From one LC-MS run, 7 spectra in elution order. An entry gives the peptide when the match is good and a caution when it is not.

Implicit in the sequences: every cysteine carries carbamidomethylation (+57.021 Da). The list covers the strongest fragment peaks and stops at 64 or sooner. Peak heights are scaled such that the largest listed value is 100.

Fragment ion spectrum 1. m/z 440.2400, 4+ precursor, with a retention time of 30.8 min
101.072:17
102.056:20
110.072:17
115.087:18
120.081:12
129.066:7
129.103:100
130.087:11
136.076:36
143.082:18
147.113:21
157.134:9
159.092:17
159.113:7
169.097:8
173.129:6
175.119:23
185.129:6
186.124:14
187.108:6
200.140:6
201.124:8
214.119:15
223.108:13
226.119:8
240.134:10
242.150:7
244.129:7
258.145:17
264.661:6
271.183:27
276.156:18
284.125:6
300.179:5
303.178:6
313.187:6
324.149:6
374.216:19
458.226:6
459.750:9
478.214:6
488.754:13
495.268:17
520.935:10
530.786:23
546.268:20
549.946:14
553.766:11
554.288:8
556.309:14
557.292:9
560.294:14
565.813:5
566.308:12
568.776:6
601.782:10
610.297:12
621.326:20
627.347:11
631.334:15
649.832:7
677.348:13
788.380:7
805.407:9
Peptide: VDKAAAAAAALQAKSDEK
How sure: high
Other candidates: none close
Precursor neutral mass: 1756.931 Da
Peak identities:
101.072:17 "Q immonium"
102.056:20 "E immonium"
110.072:17 "?"
115.087:18 "?"
120.081:12 "?"
129.066:7 "?"
129.103:100 "y1-H2O+"
130.087:11 "y1-NH3+"
136.076:36 "?"
143.082:18 "?"
147.113:21 "y1+"
157.134:9 "?"
159.092:17 "?"
159.113:7 "?"
169.097:8 "?"
173.129:6 "?"
175.119:23 "?"
185.129:6 "?"
186.124:14 "?"
187.108:6 "a2+"
200.140:6 "?"
201.124:8 "?"
214.119:15 "int(AAA)"
223.108:13 "?"
226.119:8 "?"
240.134:10 "?"
242.150:7 "?"
244.129:7 "?"
258.145:17 "y2-H2O+"
264.661:6 "?"
271.183:27 "?"
276.156:18 "y2+"
284.125:6 "?"
300.179:5 "?"
303.178:6 "?"
313.187:6 "int(ALQ)"
324.149:6 "?"
374.216:19 "?"
458.226:6 "?"
459.750:9 "y8++"
478.214:6 "y4+"
488.754:13 "?"
495.268:17 "y9++"
520.935:10 "?"
530.786:23 "y10++"
546.268:20 "?"
549.946:14 "?"
553.766:11 "?"
554.288:8 "?"
556.309:14 "b6+"
557.292:9 "?"
560.294:14 "?"
565.813:5 "?"
566.308:12 "y11++"
568.776:6 "?"
601.782:10 "?"
610.297:12 "?"
621.326:20 "?"
627.347:11 "b7+"
631.334:15 "?"
649.832:7 "?"
677.348:13 "y6+"
788.380:7 "y7-NH3+"
805.407:9 "y7+"

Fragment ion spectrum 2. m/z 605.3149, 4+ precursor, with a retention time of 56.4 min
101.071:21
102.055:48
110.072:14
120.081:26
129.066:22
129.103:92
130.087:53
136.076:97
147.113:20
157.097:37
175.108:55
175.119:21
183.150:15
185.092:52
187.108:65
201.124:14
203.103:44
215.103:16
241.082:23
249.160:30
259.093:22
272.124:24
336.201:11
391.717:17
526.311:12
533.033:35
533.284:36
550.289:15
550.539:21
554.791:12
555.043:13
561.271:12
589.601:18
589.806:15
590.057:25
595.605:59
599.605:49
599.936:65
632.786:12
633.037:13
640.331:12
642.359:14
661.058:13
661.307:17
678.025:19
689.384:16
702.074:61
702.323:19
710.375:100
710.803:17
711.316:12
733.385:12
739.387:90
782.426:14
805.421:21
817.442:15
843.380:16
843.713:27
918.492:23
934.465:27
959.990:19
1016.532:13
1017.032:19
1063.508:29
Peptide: TTSPLEEEEREIKSSQGLKEK
How sure: fairly high
Other candidates: none close
Precursor neutral mass: 2417.230 Da
Peak identities:
101.071:21 "Q immonium"
102.055:48 "E immonium"
110.072:14 "?"
120.081:26 "?"
129.066:22 "?"
129.103:92 "y1-H2O+"
130.087:53 "y1-NH3+"
136.076:97 "?"
147.113:20 "y1+"
157.097:37 "?"
175.108:55 "a2+"
175.119:21 "?"
183.150:15 "?"
185.092:52 "b2-H2O+"
187.108:65 "?"
201.124:14 "?"
203.103:44 "b2+"
215.103:16 "?"
241.082:23 "?"
249.160:30 "?"
259.093:22 "?"
272.124:24 "b3-H2O+"
336.201:11 "?"
391.717:17 "?"
526.311:12 "?"
533.033:35 "y18++++"
533.284:36 "y18++++ isotope"
550.289:15 "?"
550.539:21 "?"
554.791:12 "y19++++"
555.043:13 "y19++++ isotope"
561.271:12 "?"
589.601:18 "?"
589.806:15 "?"
590.057:25 "?"
595.605:59 "?"
599.605:49 "?"
599.936:65 "?"
632.786:12 "?"
633.037:13 "?"
640.331:12 "y16+++"
642.359:14 "?"
661.058:13 "?"
661.307:17 "?"
678.025:19 "y17+++"
689.384:16 "?"
702.074:61 "?"
702.323:19 "?"
710.375:100 "y18+++"
710.803:17 "?"
711.316:12 "?"
733.385:12 "?"
739.387:90 "y19+++"
782.426:14 "?"
805.421:21 "?"
817.442:15 "?"
843.380:16 "?"
843.713:27 "?"
918.492:23 "?"
934.465:27 "?"
959.990:19 "y16++"
1016.532:13 "y17++"
1017.032:19 "y17++ isotope"
1063.508:29 "?"

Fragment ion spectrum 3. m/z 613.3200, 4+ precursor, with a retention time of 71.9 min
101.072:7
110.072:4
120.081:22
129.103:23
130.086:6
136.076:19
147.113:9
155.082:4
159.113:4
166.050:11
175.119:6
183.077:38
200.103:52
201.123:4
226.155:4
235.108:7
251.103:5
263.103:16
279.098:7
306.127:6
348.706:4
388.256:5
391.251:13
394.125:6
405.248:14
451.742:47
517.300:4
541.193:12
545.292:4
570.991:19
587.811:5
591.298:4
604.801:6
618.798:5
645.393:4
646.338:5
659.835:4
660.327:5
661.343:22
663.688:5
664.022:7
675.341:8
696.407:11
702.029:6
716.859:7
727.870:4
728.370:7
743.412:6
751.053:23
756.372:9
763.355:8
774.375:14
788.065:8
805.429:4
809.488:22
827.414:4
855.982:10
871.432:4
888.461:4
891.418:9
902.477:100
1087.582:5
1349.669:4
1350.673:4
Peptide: AQFDYDPKKDNLIPCKEAGLK
How sure: fairly high
Other candidates: none close
Precursor neutral mass: 2449.251 Da
Peak identities:
101.072:7 "Q immonium"
110.072:4 "?"
120.081:22 "F immonium"
129.103:23 "y1-H2O+"
130.086:6 "y1-NH3+"
136.076:19 "Y immonium"
147.113:9 "y1+"
155.082:4 "?"
159.113:4 "y3++"
166.050:11 "?"
175.119:6 "?"
183.077:38 "b2-NH3+"
200.103:52 "b2+"
201.123:4 "?"
226.155:4 "int(PK)"
235.108:7 "int(FD-CO)"
251.103:5 "int(DY-CO)"
263.103:16 "int(FD)"
279.098:7 "int(DY)"
306.127:6 "?"
348.706:4 "?"
388.256:5 "y4+"
391.251:13 "?"
394.125:6 "int(DYD)"
405.248:14 "?"
451.742:47 "y8++"
517.300:4 "y5+"
541.193:12 "int(FDYD)"
545.292:4 "?"
570.991:19 "y15+++"
587.811:5 "?"
591.298:4 "?"
604.801:6 "?"
618.798:5 "?"
645.393:4 "y6+"
646.338:5 "?"
659.835:4 "?"
660.327:5 "?"
661.343:22 "?"
663.688:5 "y17+++"
664.022:7 "y17+++ isotope"
675.341:8 "?"
696.407:11 "int(PKKDNL)"
702.029:6 "y18+++"
716.859:7 "?"
727.870:4 "?"
728.370:7 "?"
743.412:6 "y13++"
751.053:23 "y19+++"
756.372:9 "?"
763.355:8 "?"
774.375:14 "?"
788.065:8 "?"
805.429:4 "y7+"
809.488:22 "?"
827.414:4 "?"
855.982:10 "y15++"
871.432:4 "?"
888.461:4 "?"
891.418:9 "?"
902.477:100 "y8+"
1087.582:5 "?"
1349.669:4 "?"
1350.673:4 "?"

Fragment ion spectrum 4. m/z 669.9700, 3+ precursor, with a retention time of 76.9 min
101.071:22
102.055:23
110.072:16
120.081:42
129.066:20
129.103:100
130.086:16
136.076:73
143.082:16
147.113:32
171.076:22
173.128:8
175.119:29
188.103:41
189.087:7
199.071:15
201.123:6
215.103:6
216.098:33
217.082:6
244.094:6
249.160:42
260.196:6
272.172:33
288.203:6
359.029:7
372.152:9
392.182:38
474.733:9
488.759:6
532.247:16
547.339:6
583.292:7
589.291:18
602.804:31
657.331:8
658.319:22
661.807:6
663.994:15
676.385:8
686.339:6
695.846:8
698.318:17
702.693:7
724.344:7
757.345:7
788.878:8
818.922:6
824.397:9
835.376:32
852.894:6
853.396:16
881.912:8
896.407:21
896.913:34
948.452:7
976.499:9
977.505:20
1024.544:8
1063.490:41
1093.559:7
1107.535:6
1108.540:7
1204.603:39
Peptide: NTSEQ[Deamidated]DQPMGGWEMIRK
How sure: medium
Other candidates: N[Deamidated]TSEQDQPMGGWEMIRK (very low); NTSEQDQ[Deamidated]PMGGWEMIRK (very low)
The fragments leave the site open.
Precursor neutral mass: 2006.888 Da
Peak identities, assuming the first:
101.071:22 "Q immonium"
102.055:23 "E immonium"
110.072:16 "?"
120.081:42 "?"
129.066:20 "?"
129.103:100 "y1-H2O+"
130.086:16 "y1-NH3+"
136.076:73 "?"
143.082:16 "?"
147.113:32 "y1+"
171.076:22 "?"
173.128:8 "?"
175.119:29 "?"
188.103:41 "a2+"
189.087:7 "?"
199.071:15 "b2-NH3+"
201.123:6 "?"
215.103:6 "?"
216.098:33 "b2+"
217.082:6 "?"
244.094:6 "?"
249.160:42 "?"
260.196:6 "?"
272.172:33 "?"
288.203:6 "?"
359.029:7 "?"
372.152:9 "?"
392.182:38 "?"
474.733:9 "?"
488.759:6 "y8++"
532.247:16 "?"
547.339:6 "y4+"
583.292:7 "?"
589.291:18 "?"
602.804:31 "y10++"
657.331:8 "?"
658.319:22 "y11-NH3++"
661.807:6 "?"
663.994:15 "?"
676.385:8 "y5+"
686.339:6 "?"
695.846:8 "?"
698.318:17 "?"
702.693:7 "?"
724.344:7 "y12++"
757.345:7 "?"
788.878:8 "y13++"
818.922:6 "?"
824.397:9 "?"
835.376:32 "?"
852.894:6 "?"
853.396:16 "y14++"
881.912:8 "?"
896.407:21 "?"
896.913:34 "y15++"
948.452:7 "?"
976.499:9 "y8+"
977.505:20 "?"
1024.544:8 "?"
1063.490:41 "?"
1093.559:7 "?"
1107.535:6 "y9+"
1108.540:7 "y9+ isotope"
1204.603:39 "y10+"

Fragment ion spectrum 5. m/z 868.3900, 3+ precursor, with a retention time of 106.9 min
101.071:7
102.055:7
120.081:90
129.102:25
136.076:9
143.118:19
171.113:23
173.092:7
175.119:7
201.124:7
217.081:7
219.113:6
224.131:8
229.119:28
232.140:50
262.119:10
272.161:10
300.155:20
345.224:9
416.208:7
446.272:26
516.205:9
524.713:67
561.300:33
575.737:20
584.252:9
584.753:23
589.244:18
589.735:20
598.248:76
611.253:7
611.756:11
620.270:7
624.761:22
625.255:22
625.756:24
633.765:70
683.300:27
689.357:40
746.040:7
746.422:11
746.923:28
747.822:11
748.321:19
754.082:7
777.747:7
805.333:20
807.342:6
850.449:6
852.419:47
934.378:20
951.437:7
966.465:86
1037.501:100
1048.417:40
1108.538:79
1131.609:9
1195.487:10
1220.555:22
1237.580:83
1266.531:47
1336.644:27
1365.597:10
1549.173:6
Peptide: QMREMEENFAVEAANYQDTIGR isolated at M+1
How sure: fairly high
Other candidates: none close
Precursor neutral mass: 2602.148 Da (M+1 peak)
Peak identities:
101.071:7 "a1+"
102.055:7 "E immonium"
120.081:90 "F immonium"
129.102:25 "?"
136.076:9 "Y immonium"
143.118:19 "int(AV-CO)"
171.113:23 "int(AV)"
173.092:7 "?"
175.119:7 "y1+"
201.124:7 "int(VE-CO)"
217.081:7 "int(DT)"
219.113:6 "int(FA)"
224.131:8 "?"
229.119:28 "int(VE)"
232.140:50 "y2+"
262.119:10 "int(NF)"
272.161:10 "int(TIG)"
300.155:20 "int(AVE)"
345.224:9 "y3+"
416.208:7 "b3+"
446.272:26 "y4+"
516.205:9 "b8-NH3++"
524.713:67 "b8++"
561.300:33 "y5+"
575.737:20 "?"
584.252:9 "?"
584.753:23 "?"
589.244:18 "b9-H2O++"
589.735:20 "b9-NH3++"
598.248:76 "b9++"
611.253:7 "?"
611.756:11 "?"
620.270:7 "?"
624.761:22 "b10-H2O++"
625.255:22 "b10-NH3++"
625.756:24 "b10-NH3++ isotope"
633.765:70 "b10++"
683.300:27 "b11++"
689.357:40 "y6+"
746.040:7 "?"
746.422:11 "?"
746.923:28 "?"
747.822:11 "b12++"
748.321:19 "b12++ isotope"
754.082:7 "?"
777.747:7 "?"
805.333:20 "b6+"
807.342:6 "?"
850.449:6 "?"
852.419:47 "y7+"
934.378:20 "b7+"
951.437:7 "?"
966.465:86 "y8+"
1037.501:100 "y9+"
1048.417:40 "b8+"
1108.538:79 "y10+"
1131.609:9 "?"
1195.487:10 "b9+"
1220.555:22 "y11-NH3+"
1237.580:83 "y11+"
1266.531:47 "b10+"
1336.644:27 "y12+"
1365.597:10 "b11+"
1549.173:6 "?"

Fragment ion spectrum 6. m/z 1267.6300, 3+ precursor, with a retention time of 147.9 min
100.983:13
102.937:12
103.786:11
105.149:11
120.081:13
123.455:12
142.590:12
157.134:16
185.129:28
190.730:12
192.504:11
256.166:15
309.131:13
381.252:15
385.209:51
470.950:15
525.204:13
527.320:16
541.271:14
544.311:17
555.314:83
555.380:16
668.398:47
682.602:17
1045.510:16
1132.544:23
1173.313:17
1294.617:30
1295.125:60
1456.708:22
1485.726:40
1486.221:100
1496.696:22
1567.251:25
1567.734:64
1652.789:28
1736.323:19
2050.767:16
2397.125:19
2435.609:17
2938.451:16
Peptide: AIAELGIYPAVDPLDSTSRIM[Oxidation]DPNIVGSEHYDVAR
How sure: fairly high
Other candidates: none close
Precursor neutral mass: 3799.868 Da
Peak identities:
100.983:13 "?"
102.937:12 "?"
103.786:11 "?"
105.149:11 "?"
120.081:13 "?"
123.455:12 "?"
142.590:12 "?"
157.134:16 "a2+"
185.129:28 "b2+"
190.730:12 "?"
192.504:11 "?"
256.166:15 "b3+"
309.131:13 "?"
381.252:15 "?"
385.209:51 "b4+"
470.950:15 "?"
525.204:13 "?"
527.320:16 "a6+"
541.271:14 "?"
544.311:17 "?"
555.314:83 "b6+"
555.380:16 "?"
668.398:47 "b7+"
682.602:17 "?"
1045.510:16 "?"
1132.544:23 "y10+"
1173.313:17 "?"
1294.617:30 "y23++"
1295.125:60 "y23++ isotope"
1456.708:22 "y13+"
1485.726:40 "y27++"
1486.221:100 "y27++ isotope"
1496.696:22 "?"
1567.251:25 "y28++"
1567.734:64 "?"
1652.789:28 "?"
1736.323:19 "?"
2050.767:16 "?"
2397.125:19 "?"
2435.609:17 "?"
2938.451:16 "?"

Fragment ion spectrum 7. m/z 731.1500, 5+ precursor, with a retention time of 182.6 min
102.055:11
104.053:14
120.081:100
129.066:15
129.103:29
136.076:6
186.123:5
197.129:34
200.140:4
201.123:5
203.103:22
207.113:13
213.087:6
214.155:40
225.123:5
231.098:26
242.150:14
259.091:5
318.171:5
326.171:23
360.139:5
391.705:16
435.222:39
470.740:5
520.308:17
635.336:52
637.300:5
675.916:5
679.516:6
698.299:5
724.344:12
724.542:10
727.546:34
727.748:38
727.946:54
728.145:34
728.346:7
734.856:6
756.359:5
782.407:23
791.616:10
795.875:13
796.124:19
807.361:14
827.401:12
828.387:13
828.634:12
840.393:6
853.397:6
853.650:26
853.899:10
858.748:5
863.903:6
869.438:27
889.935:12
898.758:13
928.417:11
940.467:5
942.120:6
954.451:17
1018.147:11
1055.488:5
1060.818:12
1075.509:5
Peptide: QITEEDLEGKTEEEIEMMKLMGFASFDSTKGK
How sure: fairly high
Other candidates: none close
Precursor neutral mass: 3650.714 Da
Peak identities:
102.055:11 "E immonium"
104.053:14 "M immonium"
120.081:100 "F immonium"
129.066:15 "?"
129.103:29 "y1-H2O+"
136.076:6 "?"
186.123:5 "y2-H2O+"
197.129:34 "?"
200.140:4 "?"
201.123:5 "?"
203.103:22 "int(TE-CO)"
207.113:13 "?"
213.087:6 "int(TE-H2O)"
214.155:40 "a2+"
225.123:5 "b2-NH3+"
231.098:26 "int(TE)"
242.150:14 "b2+"
259.091:5 "int(EE)"
318.171:5 "y6++"
326.171:23 "b3-NH3+"
360.139:5 "int(TEE)"
391.705:16 "y7++"
435.222:39 "y8++"
470.740:5 "y9++"
520.308:17 "y5+"
635.336:52 "y6+"
637.300:5 "?"
675.916:5 "?"
679.516:6 "?"
698.299:5 "b6-H2O+"
724.344:12 "?"
724.542:10 "?"
727.546:34 "precursor-H2O^5"
727.748:38 "precursor-NH3^5"
727.946:54 "precursor-NH3^5 isotope"
728.145:34 "precursor-NH3^5 2nd isotope"
728.346:7 "precursor-NH3^5 3rd isotope"
734.856:6 "?"
756.359:5 "?"
782.407:23 "y7+"
791.616:10 "?"
795.875:13 "?"
796.124:19 "?"
807.361:14 "b14-H2O++"
827.401:12 "?"
828.387:13 "?"
828.634:12 "?"
840.393:6 "?"
853.397:6 "?"
853.650:26 "?"
853.899:10 "?"
858.748:5 "?"
863.903:6 "b15-H2O++"
869.438:27 "y8+"
889.935:12 "y16++"
898.758:13 "y24+++"
928.417:11 "b24+++"
940.467:5 "y9+"
942.120:6 "?"
954.451:17 "y17++"
1018.147:11 "?"
1055.488:5 "?"
1060.818:12 "y28+++"
1075.509:5 "y19++"

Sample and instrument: Sample organism: Homo sapiens. Enzyme: trypsin. Precursors were fragmented using HCD.